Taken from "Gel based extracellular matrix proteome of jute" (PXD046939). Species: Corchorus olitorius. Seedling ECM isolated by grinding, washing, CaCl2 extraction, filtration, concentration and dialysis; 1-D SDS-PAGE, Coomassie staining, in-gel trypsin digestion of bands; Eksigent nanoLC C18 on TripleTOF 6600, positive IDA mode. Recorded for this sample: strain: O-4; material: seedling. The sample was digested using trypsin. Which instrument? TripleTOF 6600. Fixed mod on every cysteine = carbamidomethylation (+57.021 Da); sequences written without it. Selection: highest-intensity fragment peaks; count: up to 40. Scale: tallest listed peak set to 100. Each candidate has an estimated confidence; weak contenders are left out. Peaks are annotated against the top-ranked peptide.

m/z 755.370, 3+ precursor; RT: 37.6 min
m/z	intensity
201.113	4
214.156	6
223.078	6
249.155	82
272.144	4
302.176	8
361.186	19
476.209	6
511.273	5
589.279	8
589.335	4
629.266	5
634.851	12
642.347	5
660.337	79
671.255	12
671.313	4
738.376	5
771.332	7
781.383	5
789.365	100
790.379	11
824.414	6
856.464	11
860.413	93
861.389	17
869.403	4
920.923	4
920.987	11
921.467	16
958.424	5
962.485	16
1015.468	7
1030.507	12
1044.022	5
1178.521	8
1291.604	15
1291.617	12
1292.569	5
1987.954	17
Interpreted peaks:
789.365,y7
860.413,y8
249.155,a2
660.337,y6
361.186,y3
1987.954,y18
1291.604,b11
1030.507,y10
920.987,y17(2+)
856.464,y16(2+)
790.379,y7+i
589.279,y5
476.209,y4
629.266,y12-NH3(2+)
642.347,y6-H2O
738.376,b13(2+)
Peptide matches:
* LYM(+15.99)EARPLEDGLAEAIDEGR | very strong, 99%
Formula: C96H154N26O35S | Theoretical neutral mass: 2263.0791 Da | Intensity explained: 72% | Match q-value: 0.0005 | Observed mass: 2263.088 Da | Order not fixed by the main ion series: L1-Y2, A5-D10, E18-R20